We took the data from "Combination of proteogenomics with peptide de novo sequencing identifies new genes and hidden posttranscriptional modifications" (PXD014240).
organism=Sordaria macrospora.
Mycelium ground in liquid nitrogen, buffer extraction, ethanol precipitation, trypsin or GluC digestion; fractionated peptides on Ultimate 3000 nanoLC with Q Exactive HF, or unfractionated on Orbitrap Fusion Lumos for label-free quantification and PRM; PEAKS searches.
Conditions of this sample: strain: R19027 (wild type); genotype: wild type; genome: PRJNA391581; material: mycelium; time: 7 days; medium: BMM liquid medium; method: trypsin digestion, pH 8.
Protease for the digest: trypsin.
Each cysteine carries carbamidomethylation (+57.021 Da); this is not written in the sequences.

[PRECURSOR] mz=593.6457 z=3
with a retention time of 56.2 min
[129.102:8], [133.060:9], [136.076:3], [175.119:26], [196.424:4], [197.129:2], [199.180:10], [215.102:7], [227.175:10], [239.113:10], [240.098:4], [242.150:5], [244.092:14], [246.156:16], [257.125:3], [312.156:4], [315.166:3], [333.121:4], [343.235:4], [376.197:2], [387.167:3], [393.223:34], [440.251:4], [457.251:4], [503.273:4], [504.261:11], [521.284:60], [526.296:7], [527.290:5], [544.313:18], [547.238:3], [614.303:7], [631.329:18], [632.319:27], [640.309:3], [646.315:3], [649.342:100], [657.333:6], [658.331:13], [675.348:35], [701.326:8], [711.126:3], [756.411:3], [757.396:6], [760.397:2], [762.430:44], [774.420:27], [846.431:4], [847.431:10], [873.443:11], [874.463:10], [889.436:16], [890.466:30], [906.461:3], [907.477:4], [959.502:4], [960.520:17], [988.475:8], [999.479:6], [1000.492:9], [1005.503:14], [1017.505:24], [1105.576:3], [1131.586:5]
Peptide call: KTINSMVDQLQQFAR
Confidence: high
Modified residues: none
Matched intensity: 70%
Bond coverage: 11 of 14
Precursor neutral mass: 1777.915 Da
Assignments: 175.12 y1, 215.10 internal VD, 242.15 internal QL, 244.09 internal DQ, 246.16 y2, 257.13 internal QQ, 315.17 internal INS, 333.12 internal NSM, 343.24 b3, 376.20 y3-NH3, 393.22 y3, 440.25 b4-NH3, 503.27 y4-H2O, 504.26 y4-NH3, 521.28 y4, 526.30 b5-H2O, 527.29 b5-NH3, 544.31 b5, 632.32 y5-NH3, 649.34 y5, 657.33 b6-H2O, 658.33 b6-NH3, 675.35 b6, 756.41 b7-H2O, 757.40 b7-NH3, 762.43 y6, 774.42 b7, 889.44 b8, 988.48 y8-NH3, 1005.50 y8, 1017.51 b9